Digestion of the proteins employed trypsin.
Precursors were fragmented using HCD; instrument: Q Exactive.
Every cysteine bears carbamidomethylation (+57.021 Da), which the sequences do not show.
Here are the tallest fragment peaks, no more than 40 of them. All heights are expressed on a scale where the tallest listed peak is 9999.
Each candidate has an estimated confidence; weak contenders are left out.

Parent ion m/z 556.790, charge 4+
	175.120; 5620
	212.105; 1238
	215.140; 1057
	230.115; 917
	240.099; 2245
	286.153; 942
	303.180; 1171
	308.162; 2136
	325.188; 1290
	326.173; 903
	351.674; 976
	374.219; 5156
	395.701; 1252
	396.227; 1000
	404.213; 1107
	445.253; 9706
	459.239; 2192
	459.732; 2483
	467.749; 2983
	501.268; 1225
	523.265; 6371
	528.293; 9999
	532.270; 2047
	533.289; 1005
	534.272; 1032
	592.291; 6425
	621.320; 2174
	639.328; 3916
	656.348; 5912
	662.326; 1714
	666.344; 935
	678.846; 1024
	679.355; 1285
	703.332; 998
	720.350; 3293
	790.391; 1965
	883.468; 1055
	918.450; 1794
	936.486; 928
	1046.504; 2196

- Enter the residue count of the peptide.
  The peptide is 19 residues long.

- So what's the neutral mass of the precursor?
  Subtract 1.00728 from the m/z and multiply the result by 4: 2223.131 Da.

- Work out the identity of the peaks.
  m/z 175.120: y1
m/z 303.180: y2
m/z 374.219: y3
m/z 445.253: y4
m/z 592.291: y5
m/z 720.350: y6
m/z 230.115: b2
m/z 679.355: b6
m/z 404.213: b7(2+)
m/z 532.270: b9(2+)
m/z 286.153: y2-NH3
m/z 528.293: y5-CH4SO
m/z 656.348: y6-CH4SO
m/z 703.332: y6-NH3
m/z 212.105: b2-H2O
m/z 325.188: b3-H2O
m/z 326.173: b3-NH3
m/z 396.227: b4-H2O
m/z 533.289: b5-H2O
m/z 534.272: b5-NH3
m/z 662.326: b6-NH3
m/z 790.391: b7-NH3
m/z 395.701: b7-NH3(2+)
m/z 918.450: b8-NH3
m/z 459.239: b8-H2O(2+)
m/z 459.732: b8-NH3(2+)
m/z 1046.504: b9-NH3
m/z 523.265: b9-H2O(2+)
m/z 215.140: internal TI

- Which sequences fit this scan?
  QTIAHQQQQLTNLQM[Oxidation]AAQR, very strong, 99%

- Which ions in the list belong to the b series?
  b2, b6, b7 and b9.

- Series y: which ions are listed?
  y1, y2, y3, y4, y5 and y6.